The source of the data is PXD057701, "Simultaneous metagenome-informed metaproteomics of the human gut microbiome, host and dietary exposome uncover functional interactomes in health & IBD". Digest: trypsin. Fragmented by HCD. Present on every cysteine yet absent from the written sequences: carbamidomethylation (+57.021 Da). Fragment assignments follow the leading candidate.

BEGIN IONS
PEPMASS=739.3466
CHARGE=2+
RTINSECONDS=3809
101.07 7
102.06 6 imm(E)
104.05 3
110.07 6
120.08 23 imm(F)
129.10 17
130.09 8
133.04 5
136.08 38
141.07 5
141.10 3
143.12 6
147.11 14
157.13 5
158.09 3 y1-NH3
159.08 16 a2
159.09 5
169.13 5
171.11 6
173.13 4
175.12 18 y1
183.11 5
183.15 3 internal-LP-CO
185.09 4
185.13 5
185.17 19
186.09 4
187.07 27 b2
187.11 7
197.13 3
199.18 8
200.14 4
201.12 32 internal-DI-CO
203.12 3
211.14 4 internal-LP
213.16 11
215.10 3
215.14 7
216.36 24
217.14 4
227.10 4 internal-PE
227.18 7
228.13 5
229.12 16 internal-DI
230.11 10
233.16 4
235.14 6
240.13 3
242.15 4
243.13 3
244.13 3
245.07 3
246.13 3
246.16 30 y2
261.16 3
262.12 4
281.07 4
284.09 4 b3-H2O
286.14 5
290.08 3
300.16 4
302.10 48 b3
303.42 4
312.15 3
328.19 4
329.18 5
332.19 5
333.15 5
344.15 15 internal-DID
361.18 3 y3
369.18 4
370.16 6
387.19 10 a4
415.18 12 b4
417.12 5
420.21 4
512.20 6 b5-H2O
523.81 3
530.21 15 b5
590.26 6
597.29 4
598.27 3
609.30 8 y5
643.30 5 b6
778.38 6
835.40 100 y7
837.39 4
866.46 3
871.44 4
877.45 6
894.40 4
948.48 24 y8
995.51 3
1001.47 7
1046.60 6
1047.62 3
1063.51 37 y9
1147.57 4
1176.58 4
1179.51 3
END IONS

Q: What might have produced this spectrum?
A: GEDIDLPETFDAR [0.99]

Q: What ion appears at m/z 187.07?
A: m/z 187.07 represents b2, namely the first 2 residues (GE), charge 1+.

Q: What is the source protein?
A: Cathepsin B (Ctsb, P10605, Mus musculus), residues 75 to 87.